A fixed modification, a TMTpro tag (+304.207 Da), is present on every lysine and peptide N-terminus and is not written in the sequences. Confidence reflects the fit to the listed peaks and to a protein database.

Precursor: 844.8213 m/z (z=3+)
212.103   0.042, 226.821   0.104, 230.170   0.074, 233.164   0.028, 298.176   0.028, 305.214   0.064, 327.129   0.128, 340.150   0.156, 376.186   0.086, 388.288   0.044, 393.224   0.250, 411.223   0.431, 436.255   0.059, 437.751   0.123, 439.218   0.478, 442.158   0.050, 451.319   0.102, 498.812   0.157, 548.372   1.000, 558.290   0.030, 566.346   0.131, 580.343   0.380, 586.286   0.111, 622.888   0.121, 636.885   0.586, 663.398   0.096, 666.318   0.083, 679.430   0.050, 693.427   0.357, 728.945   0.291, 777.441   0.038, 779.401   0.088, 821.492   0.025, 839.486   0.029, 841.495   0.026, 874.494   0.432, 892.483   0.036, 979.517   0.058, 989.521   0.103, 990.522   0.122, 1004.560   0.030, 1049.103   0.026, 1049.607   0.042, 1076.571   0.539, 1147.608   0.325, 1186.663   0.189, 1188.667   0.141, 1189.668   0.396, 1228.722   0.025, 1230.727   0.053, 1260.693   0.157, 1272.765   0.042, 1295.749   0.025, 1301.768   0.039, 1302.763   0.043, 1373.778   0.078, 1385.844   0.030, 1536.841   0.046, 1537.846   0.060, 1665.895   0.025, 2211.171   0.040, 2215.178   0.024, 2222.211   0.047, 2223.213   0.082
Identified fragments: internal-PSI (298.176), whole tag (305.214), y3 (393.224), b1 (436.255), b3++ (498.812), b4++ (580.343), b5++ (636.885), y6 (666.318), b6++ (693.427), b7++ (728.945), y7 (779.401), y8 (892.483), y9 (979.517), y16++ (1049.103), y16++ isotope (1049.607), y10 (1076.571), y11 (1147.608), y12 (1260.693), b5 (1272.765), y13 (1373.778), b6 (1385.844), y14 (1536.841), y14 isotope (1537.846)
Top hit: MKQYLIAPSILSADFAR
Match confidence: near certain
PTMs: only the fixed ones
Theoretical neutral mass: 2531.4431 Da
Explained intensity: 42%
Residues whose order the peaks leave open: K2-Q3, S12-D14, F15-R17

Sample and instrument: The protease used was trypsin. The data come from Orbitrap Fusion Lumos.